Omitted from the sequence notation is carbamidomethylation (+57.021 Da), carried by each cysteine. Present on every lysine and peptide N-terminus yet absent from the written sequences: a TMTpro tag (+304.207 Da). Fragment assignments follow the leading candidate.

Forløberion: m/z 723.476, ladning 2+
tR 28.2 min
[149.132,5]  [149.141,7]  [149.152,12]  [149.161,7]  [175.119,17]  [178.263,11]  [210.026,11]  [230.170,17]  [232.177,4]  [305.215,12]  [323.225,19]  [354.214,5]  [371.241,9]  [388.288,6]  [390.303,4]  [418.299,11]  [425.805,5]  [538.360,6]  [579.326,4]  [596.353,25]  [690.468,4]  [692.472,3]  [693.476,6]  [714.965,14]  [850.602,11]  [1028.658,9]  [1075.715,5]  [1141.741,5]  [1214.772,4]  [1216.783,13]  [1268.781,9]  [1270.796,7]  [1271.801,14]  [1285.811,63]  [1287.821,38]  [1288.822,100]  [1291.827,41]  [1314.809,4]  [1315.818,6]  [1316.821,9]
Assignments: {"y6+": 596.353, "y1+": 175.119, "precursor-NH3++": 714.965, "whole tag": 305.215, "b1+": 418.299, "b2+": 850.602, "y3+": 371.241, "y7+": 1028.658, "b5++": 538.360, "y3-NH3+": 354.214, "b5+": 1075.715, "y6-NH3+": 579.326, "a1+": 390.303}
Candidates: {"LKPGAPVR": 0.95}
Elemental formula: C54[13C]14H118N14[15N]4O15
Monoisotopic mass: 1444.9375 Da
Explained intensity: 23%
Bonds covered: 4 of 7
Protein: Filamin-C (Flnc, Q8VHX6)
Taxon: Mus musculus
Precursor neutral mass: 1444.937 Da

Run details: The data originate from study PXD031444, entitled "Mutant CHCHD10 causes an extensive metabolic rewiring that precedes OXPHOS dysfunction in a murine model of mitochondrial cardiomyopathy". The origin of the sample is Mus musculus. The sample: material: heart. The peptides result from digestion with trypsin. The peptide ions were fragmented by HCD; the mass spectrometer was Orbitrap Fusion Lumos.